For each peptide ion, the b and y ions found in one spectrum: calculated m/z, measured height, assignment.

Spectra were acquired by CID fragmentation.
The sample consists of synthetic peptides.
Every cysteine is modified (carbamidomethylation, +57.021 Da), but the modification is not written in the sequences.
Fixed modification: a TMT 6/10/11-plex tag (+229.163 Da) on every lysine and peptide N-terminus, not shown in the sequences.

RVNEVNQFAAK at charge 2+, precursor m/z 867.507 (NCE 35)
(376.276 90%) = y_1
(386.271 23%) = b_1
(447.313 74%) = y_2
(471.272 2%) = b_6++
(485.340 9%) = b_2
(503.798 2%) = y_7++
(518.350 61%) = y_3
(535.301 15%) = b_7++
(599.383 28%) = b_3
(608.835 17%) = b_8++
(644.354 25%) = b_9++
(665.418 62%) = y_4
(674.875 2%) = y_10++
(679.873 11%) = b_10++
(728.425 93%) = b_4
(793.477 31%) = y_5
(827.494 32%) = b_5
(907.520 61%) = y_6
(941.537 40%) = b_6
(1006.588 100%) = y_7
(1069.595 36%) = b_7
(1135.631 16%) = y_8
(1216.664 41%) = b_8
(1249.674 32%) = y_9
(1287.701 62%) = b_9
(1348.742 49%) = y_10
(1358.738 82%) = b_10

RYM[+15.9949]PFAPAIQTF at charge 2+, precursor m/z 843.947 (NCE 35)
(267.134 2%) = y_2
(386.271 4%) = b_1
(395.193 4%) = y_3
(506.268 3%) = b_6++
(508.277 1%) = y_4
(549.335 4%) = b_2
(554.794 3%) = b_7++
(590.313 14%) = b_8++
(646.855 22%) = b_9++
(676.366 36%) = y_6
(696.370 27%) = b_3
(710.884 100%) = b_10++
(747.404 15%) = y_7
(761.408 76%) = b_11++
(793.423 4%) = b_4
(940.491 10%) = b_5
(991.525 14%) = y_9
(1011.528 47%) = b_6
(1179.618 11%) = b_8
(1292.702 26%) = b_9
(1420.761 6%) = b_10

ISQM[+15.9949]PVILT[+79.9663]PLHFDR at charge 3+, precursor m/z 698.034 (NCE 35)
(287.640 12%) = y_4++
(290.146 4%) = y_2
(343.254 9%) = b_1
(344.182 11%) = y_5++
(392.709 30%) = y_6++
(430.286 6%) = b_2
(437.214 73%) = y_3
(483.216 9%) = y_7++
(539.758 18%) = y_8++
(558.345 41%) = b_3
(574.273 44%) = y_4
(596.300 33%) = y_9++
(645.834 47%) = y_10++
(687.357 18%) = y_5
(705.380 100%) = b_4
(767.878 8%) = y_12++
(784.410 72%) = y_6
(802.433 8%) = b_5
(828.443 16%) = b_12++
(831.907 12%) = y_13++
(875.423 7%) = y_14++
(901.501 40%) = b_6
(959.491 37%) = b_14++
(965.424 13%) = y_7
(1014.586 25%) = b_7
(1078.508 28%) = y_8
(1127.670 6%) = b_8
(1191.592 26%) = y_9
(1290.661 5%) = y_10
(1308.684 1%) = b_9
(1387.713 4%) = y_11

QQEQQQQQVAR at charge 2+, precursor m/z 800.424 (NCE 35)
(246.156 7%) = y_2
(345.224 5%) = y_3
(358.229 43%) = b_1
(473.283 19%) = y_4
(486.287 57%) = b_2
(601.342 17%) = y_5
(615.330 100%) = b_3
(621.813 2%) = y_10++
(729.400 43%) = y_6
(743.389 76%) = b_4
(857.459 34%) = y_7
(871.447 67%) = b_5
(985.517 62%) = y_8
(999.506 53%) = b_6
(1114.560 40%) = y_9
(1127.564 21%) = b_7
(1242.619 79%) = y_10
(1255.623 34%) = b_8
(1354.691 45%) = b_9
(1425.728 53%) = b_10

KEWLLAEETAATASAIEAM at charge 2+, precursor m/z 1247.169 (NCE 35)
(463.222 2%) = y_4
(587.428 11%) = b_1
(621.291 3%) = y_6
(716.471 10%) = b_2
(779.948 27%) = b_9++
(793.376 6%) = y_8
(815.466 40%) = b_10++
(850.985 100%) = b_11++
(864.413 6%) = y_9
(901.509 63%) = b_12++
(902.550 13%) = b_3
(935.450 3%) = y_10
(937.027 32%) = b_13++
(980.543 56%) = b_14++
(1015.634 48%) = b_4
(1016.062 42%) = b_15++
(1036.498 5%) = y_11
(1072.604 48%) = b_16++
(1128.718 40%) = b_5
(1137.125 58%) = b_17++
(1165.541 21%) = y_12
(1172.644 40%) = b_18++
(1199.755 27%) = b_6
(1328.798 24%) = b_7
(1457.840 18%) = b_8
(1558.888 15%) = b_9
(1629.925 13%) = b_10
(1700.962 23%) = b_11
(1802.010 8%) = b_12
(1873.047 3%) = b_13
(1960.079 2%) = b_14

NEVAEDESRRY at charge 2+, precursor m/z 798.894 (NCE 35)
(338.182 6%) = y_2
(344.213 5%) = b_1
(473.256 19%) = b_2
(494.283 1%) = y_3
(562.770 1%) = y_9++
(572.324 11%) = b_3
(581.315 11%) = y_4
(627.291 2%) = y_10++
(630.307 8%) = b_9++
(643.361 10%) = b_4
(708.357 100%) = b_10++
(710.358 44%) = y_5
(772.404 33%) = b_5
(825.385 11%) = y_6
(887.431 97%) = b_6
(954.428 1%) = y_7
(1016.473 22%) = b_7
(1025.465 3%) = y_8
(1103.505 3%) = b_8
(1124.533 7%) = y_9
(1253.576 1%) = y_10
(1259.607 7%) = b_9

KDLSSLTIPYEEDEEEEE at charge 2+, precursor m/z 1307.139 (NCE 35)
(587.428 14%) = b_1
(702.455 51%) = b_2
(707.440 2%) = b_9++
(815.539 14%) = b_3
(853.492 4%) = b_11++
(902.571 16%) = b_4
(908.300 4%) = y_7
(918.014 6%) = b_12++
(975.527 43%) = b_13++
(989.603 22%) = b_5
(1037.343 6%) = y_8
(1040.049 18%) = b_14++
(1102.687 59%) = b_6
(1104.570 33%) = b_15++
(1169.091 20%) = b_16++
(1200.406 2%) = y_9
(1203.735 100%) = b_7
(1233.612 47%) = b_17++
(1316.819 98%) = b_8
(1410.543 14%) = y_11
(1413.872 2%) = b_9
(1511.591 4%) = y_12
(1576.935 10%) = b_10
(1705.978 8%) = b_11
(1835.020 4%) = b_12
(1911.823 2%) = y_16
(1950.047 2%) = b_13

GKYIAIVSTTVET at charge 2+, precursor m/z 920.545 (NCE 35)
(552.863 19%) = b_6++
(602.397 31%) = b_7++
(637.304 3%) = y_6
(644.450 2%) = b_2
(645.913 15%) = b_8++
(696.437 11%) = b_9++
(736.372 2%) = y_7
(746.961 26%) = b_10++
(796.495 10%) = b_11++
(807.513 5%) = b_3
(849.456 6%) = y_8
(861.016 100%) = b_12++
(991.634 10%) = b_5
(1104.718 15%) = b_6
(1203.786 14%) = b_7
(1290.819 5%) = b_8
(1391.866 2%) = b_9